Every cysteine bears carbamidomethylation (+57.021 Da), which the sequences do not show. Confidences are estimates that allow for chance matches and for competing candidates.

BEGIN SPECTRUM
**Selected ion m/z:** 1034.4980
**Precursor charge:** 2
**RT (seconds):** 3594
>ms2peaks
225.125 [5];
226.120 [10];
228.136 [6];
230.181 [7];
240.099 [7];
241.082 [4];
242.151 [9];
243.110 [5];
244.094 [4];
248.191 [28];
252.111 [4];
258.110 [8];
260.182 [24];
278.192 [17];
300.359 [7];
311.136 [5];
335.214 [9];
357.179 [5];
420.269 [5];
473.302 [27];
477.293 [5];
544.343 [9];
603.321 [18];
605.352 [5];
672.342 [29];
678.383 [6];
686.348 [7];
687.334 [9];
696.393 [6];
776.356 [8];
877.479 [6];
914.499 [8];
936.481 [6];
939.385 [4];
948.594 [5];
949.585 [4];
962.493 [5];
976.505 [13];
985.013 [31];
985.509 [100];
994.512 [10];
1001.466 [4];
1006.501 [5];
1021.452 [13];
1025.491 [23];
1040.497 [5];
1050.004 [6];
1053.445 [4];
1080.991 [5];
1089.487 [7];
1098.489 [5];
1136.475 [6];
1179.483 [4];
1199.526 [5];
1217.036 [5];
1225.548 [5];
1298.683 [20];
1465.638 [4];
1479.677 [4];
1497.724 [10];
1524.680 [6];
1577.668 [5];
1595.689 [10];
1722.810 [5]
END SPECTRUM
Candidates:
1. R[+6.0201]PEVDS[+79.9663]PGETPSWAPQPK[+4.0251]	0.90
PTMs: a heavy SILAC label on R1, phosphorylation on S6 and a SILAC label on K18; Elemental formula: C81[13C]6H129[2H]4N24O32P; Bonds covered: 8 of 17
Peak assignments: 248.191: y2, 473.302: y4, 544.343: y5, 914.499: y8, 1298.683: y12, 260.182: b2, 603.321: b5, 1053.445: b9, 1595.689: b14, 230.181: y2-18, 672.342: b6-98, 1136.475: b10-18, 1497.724: b14-98, 1577.668: b14-18, 1722.810: b16-98, 985.509: p-98^2+, 1025.491: p-18^2+, 226.120: int. PQ

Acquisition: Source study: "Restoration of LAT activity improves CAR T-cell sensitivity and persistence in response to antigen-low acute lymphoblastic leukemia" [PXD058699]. The sample comes from Homo sapiens. Recorded for this sample: strain: Jurkat (CD22BBz CAR clone) co-incubated with NALM6; material: cells; time: 15 min co-incubation; extract: phosphopeptides (TiO2 and Fe-NTA enrichment); fraction: high pH fraction 6. The peptides come from proteins digested with trypsin. Instrument: Q Exactive HF-X (fragmentation by HCD).